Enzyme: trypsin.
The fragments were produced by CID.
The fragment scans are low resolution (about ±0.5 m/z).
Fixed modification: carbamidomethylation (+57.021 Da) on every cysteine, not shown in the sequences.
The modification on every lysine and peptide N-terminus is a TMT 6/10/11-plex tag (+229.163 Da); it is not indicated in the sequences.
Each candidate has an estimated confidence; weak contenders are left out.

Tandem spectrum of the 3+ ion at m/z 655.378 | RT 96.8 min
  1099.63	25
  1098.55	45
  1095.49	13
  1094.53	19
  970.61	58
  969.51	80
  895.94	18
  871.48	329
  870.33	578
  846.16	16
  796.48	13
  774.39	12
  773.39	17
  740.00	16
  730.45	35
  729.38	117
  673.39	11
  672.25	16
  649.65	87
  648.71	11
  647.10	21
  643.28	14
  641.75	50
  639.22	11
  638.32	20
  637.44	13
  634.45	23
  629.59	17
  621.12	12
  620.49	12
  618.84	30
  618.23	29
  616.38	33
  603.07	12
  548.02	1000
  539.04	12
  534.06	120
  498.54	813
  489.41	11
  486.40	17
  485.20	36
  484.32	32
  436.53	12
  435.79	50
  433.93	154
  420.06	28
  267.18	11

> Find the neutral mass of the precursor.
1963.112 Da, obtained as 3 × (m/z − 1.00728).

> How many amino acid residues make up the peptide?
Residue count: 15.

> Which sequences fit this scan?
1. CLLLHEVPTGEIVVR - 99%

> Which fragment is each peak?
y7+ (773.39) | y8+ (870.33) | y8++ (435.79) | y9+ (969.51) | y10+ (1098.55) | y11++ (618.84) | b3+ (616.38) | b4+ (729.38) | b5++ (433.93) | b6++ (498.54) | b7+ (1094.53) | b7++ (548.02) | b9++ (647.10) | p-H2O+++ (649.65) | b4+ iso1 (730.45) | y8+ iso1 (871.48) | y9+ iso1 (970.61) | b7+ iso1 (1095.49) | y10+ iso1 (1099.63)